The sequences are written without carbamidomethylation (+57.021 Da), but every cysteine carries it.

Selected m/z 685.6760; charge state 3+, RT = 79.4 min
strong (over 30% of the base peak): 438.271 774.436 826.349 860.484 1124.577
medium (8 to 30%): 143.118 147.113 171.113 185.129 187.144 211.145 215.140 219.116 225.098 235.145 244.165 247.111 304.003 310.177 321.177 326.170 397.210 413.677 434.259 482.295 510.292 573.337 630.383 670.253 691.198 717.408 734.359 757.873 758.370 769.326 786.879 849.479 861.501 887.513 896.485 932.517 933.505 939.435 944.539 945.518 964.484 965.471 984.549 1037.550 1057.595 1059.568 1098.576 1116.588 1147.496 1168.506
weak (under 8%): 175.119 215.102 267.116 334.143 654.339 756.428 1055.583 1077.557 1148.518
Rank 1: HSSWGDVGLGDGLGSPVLSSK 99%
Error: -0.3 ppm
Bond coverage: 14 of 20
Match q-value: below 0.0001
Precursor neutral mass: 2054.006 Da
Order not fixed by the main ion series: H1-S2, S3-D6, P16-V17
Peak labels: 147.113 y1 | 225.098 b2 | 321.177 y3 | 413.677 b8²⁺ | 434.259 y4 | 630.383 y6 | 670.253 b6 | 717.408 y7 | 756.428 y8-H2O | 769.326 b7 | 774.436 y8 | 826.349 b8 | 887.513 y9 | 939.435 b9 | 944.539 y10 | 1059.568 y11 | 1098.576 y12-H2O | 1116.588 y12 | 1168.506 b12
Another precursor seems to contribute: APLDIPIPDPPPK, charge 2, m/z 685.39; its peaks: 244.165 y2 | 397.210 b4 | 438.271 y4 | 510.292 b5 | 860.484 y8

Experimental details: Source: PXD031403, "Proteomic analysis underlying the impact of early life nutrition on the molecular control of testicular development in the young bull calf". Species: Bos taurus. The sample: material: testes parenchyma. Protease: trypsin. Instrument = Q Exactive; fragmentation = HCD.